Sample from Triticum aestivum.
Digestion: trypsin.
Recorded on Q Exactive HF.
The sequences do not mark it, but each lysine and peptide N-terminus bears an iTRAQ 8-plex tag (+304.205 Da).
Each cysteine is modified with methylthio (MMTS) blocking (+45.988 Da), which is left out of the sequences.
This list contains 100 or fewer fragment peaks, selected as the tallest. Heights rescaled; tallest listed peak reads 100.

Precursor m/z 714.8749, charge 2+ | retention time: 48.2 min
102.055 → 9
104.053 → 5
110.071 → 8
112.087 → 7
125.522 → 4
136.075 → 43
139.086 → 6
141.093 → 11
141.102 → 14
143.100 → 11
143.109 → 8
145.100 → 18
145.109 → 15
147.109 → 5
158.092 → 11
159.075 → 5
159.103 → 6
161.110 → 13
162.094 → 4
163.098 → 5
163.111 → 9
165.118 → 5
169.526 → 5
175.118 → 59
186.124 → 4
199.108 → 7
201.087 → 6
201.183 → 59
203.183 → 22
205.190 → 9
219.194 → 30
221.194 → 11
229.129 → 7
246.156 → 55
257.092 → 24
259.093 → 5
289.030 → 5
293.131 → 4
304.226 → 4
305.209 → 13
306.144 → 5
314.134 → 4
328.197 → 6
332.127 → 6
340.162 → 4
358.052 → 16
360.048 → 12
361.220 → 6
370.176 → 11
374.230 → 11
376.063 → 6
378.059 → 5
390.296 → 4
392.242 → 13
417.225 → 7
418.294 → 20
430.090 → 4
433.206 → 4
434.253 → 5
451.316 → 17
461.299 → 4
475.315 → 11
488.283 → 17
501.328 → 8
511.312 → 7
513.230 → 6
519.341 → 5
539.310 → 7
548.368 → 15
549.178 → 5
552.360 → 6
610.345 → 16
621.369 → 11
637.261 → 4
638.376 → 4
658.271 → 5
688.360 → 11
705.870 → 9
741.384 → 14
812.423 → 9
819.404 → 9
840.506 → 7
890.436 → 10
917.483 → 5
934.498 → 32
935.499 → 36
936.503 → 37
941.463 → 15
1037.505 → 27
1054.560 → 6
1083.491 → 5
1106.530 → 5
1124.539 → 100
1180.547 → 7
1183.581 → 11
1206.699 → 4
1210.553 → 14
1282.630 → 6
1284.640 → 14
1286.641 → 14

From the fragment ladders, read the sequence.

The precursor m/z of 714.8749 at charge 2+ translates to a neutral mass of 1427.735 Da.

We read the y series from the C-terminus, starting from water plus a proton (19.018):
y1 175.118: +156.100 = R
y2 246.156: +71.038 = A
y4 488.283: +242.127 = a gap, perhaps E + L/I
y6 688.360: +200.077 = a gap, perhaps A + E
y7 819.404: +131.044 = M
y8 890.436: +71.032 = A
y9 1037.505: +147.069 = F
From: last y ion; to: whole peptide (MH+); difference: 391.24 = S with the terminal +304.21

Here is the b series, read from the N-terminus and starting from a proton (1.007):
b1 392.242: +391.235 = S with the terminal +304.21
b2 539.310: +147.068 = F
b3 610.345: +71.035 = A
b4 741.384: +131.039 = M
b5 812.423: +71.039 = A
b6 941.463: +129.040 = E
b7 1054.560: +113.097 = L/I
Remainder from the last b ion to MH+ minus water: 356.17 = a gap (residues unknown)

Between the cleavages of b 1054.560 and y 246.156, by the precursor mass: 129.03 = E

The peptide matched here is SFAMAELEAR; its mass is calculated as 1427.739 Da. These steps cannot tell L from I.

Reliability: 99%
Peak labels: y1 = 175.118, y2 = 246.156, y4 = 488.283, y6 = 688.360, y7 = 819.404, y8 = 890.436, y9 = 1037.505, b1 = 392.242, b2 = 539.310, b3 = 610.345, b4 = 741.384, b5 = 812.423, b6 = 941.463, b7 = 1054.560, b8 = 1183.581, y1-NH3 = 158.092, y2-NH3 = 229.129, a2 = 511.312, p-H2O++ = 705.870, MAE internal = 332.127, imm(E) = 102.055, imm(M) = 104.053, imm(R-NH3) = 112.087, intact tag = 305.209